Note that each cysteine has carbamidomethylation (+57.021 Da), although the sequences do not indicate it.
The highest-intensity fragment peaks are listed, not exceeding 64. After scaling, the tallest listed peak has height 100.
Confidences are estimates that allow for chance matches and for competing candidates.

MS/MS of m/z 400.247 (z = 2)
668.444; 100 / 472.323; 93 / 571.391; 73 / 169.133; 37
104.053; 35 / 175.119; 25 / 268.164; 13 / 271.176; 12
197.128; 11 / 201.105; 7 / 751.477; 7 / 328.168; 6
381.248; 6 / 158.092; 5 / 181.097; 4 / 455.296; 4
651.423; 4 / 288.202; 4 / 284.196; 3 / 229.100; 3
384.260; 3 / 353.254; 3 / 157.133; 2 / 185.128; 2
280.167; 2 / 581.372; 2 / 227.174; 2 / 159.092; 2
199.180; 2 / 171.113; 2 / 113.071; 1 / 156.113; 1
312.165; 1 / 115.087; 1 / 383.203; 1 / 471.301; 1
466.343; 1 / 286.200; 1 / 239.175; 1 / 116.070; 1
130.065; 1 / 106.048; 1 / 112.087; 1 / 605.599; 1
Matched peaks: 175.12: y(1) +R, 288.20: y(2) +L, 472.32: y(4) +AL, 571.39: y(5) +V, 286.20: y(5)(2+), 668.44: y(6) +P, 229.10: b(2) +MP, 328.17: b(3) +V, 158.09: y(1)-17, 271.18: y(2)-17, 384.26: y(3)-17, 455.30: y(4)-17, 651.42: y(6)-17, 201.11: a(2), 157.13: int AL-28, 169.13: int PV-28, 171.11: int VA, 185.13: int AL, 197.13: int PV, 199.18: int LL-28, 227.17: int LL, 268.16: int PVA, 284.20: int VAL, 381.25: int PVAL, 104.05: immonium M, 112.09: immonium R-17
Proposed sequence: MPVALLR, probability 0.99
PTMs: none
Chemical formula: C36H66N10O8S
Calculated monoisotopic mass: 798.4786 Da
Share of listed intensity explained: 93%
Observed mass: 798.479 Da
Order not shown by the fragments: A4-L5

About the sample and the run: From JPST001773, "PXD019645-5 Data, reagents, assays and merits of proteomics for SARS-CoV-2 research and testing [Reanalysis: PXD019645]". The protease used was trypsin. Acquired on Orbitrap Fusion Lumos.